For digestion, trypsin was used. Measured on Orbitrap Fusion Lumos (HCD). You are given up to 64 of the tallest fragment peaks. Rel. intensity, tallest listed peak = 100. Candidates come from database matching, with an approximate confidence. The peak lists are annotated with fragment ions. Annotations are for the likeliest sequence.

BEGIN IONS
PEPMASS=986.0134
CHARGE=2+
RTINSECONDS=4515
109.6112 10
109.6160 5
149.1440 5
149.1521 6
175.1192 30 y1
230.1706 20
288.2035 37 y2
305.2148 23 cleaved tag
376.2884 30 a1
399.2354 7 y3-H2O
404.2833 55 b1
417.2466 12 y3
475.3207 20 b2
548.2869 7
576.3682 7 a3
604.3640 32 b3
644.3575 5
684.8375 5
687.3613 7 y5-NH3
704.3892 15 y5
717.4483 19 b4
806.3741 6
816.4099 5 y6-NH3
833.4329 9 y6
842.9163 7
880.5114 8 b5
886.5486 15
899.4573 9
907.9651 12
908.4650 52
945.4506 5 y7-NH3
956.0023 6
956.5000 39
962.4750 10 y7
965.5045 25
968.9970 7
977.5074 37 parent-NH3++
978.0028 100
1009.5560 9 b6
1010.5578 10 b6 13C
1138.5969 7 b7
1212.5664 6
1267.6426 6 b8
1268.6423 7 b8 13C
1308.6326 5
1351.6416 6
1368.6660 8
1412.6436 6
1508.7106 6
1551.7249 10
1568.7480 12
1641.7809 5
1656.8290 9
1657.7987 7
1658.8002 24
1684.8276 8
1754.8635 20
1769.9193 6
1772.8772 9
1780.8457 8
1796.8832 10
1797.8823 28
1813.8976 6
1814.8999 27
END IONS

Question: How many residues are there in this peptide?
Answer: 13 residues.

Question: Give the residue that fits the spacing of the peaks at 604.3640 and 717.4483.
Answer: The spacing comes out at 113.0843. That corresponds to leucine or isoleucine (L/I), residue mass 113.0841.

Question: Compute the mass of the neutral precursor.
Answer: 1970.012 Da = 2 × (m/z − 1.00728).

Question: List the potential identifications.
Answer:
* (+304.21)-VAELYEEEMRELR	confident, 99%

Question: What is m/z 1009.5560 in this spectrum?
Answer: At m/z 1009.5560: b6, corresponding to the first 6 residues (VAELYE), charge 1+.

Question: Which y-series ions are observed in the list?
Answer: y1, y2, y3, y5, y6 and y7.